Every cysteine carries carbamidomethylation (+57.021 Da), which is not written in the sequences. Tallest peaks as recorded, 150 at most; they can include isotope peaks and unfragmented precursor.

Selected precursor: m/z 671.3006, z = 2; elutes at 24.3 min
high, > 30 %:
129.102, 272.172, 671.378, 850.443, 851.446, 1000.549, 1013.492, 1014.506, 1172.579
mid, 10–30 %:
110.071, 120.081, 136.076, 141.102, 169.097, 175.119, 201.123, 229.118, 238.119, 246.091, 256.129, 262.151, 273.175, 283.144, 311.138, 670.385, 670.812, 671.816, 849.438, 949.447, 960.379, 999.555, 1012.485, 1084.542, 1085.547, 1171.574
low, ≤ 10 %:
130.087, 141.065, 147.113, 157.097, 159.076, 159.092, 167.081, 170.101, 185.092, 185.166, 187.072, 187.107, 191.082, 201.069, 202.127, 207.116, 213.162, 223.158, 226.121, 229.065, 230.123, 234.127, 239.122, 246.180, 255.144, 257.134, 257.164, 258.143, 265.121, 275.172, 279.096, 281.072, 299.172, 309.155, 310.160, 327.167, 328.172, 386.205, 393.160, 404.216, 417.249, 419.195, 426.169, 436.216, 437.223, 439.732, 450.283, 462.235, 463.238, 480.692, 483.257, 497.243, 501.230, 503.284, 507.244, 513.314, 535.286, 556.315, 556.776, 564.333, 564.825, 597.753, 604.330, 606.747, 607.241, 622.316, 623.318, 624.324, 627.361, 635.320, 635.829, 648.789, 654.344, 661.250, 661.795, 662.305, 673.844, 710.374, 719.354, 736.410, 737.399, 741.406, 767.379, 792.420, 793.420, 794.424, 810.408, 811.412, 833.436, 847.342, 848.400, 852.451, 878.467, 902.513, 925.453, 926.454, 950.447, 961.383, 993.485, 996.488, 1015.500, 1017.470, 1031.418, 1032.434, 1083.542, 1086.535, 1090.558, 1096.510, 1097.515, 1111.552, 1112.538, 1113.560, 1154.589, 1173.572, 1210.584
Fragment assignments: 147.113 -> y1, 275.172 -> y2, 404.216 -> y3, 503.284 -> y4, 604.330 -> y5, 719.354 -> y6, 848.400 -> y7, 949.447 -> y8, 1096.510 -> y9, 246.091 -> b2, 393.160 -> b3, 129.102 -> y1-H2O, 130.087 -> y1-NH3, 258.143 -> y2-NH3, 386.205 -> y3-H2O, 229.065 -> b2-NH3, 120.081 -> immonium F, 950.447 -> y8 isotope, 1097.515 -> y9 isotope
Candidates: {"MNFTEDTVEQK": 0.90}
Modifications: none | Chemical formula: C56H88N14O22S | Theoretical neutral mass: 1340.5918 Da | Mass error: -3.9 ppm | Explained intensity: 12% | Bond coverage: 9 of 10 | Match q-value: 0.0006 | Source protein: Medium-chain acyl-CoA ligase ACSF2, mitochondrial (ACSF2, Q17QJ1) | Termini: one end was not made by the enzyme

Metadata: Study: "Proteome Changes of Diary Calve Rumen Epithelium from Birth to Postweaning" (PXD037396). The analysed material came from Bos taurus. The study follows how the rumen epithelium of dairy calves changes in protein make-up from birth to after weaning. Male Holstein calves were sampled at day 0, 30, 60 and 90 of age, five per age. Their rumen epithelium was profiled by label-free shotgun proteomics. Recorded for this sample: strain: Holstein; material: rumen epithelium. The protease here was trypsin. Measured on Q Exactive HF (HCD).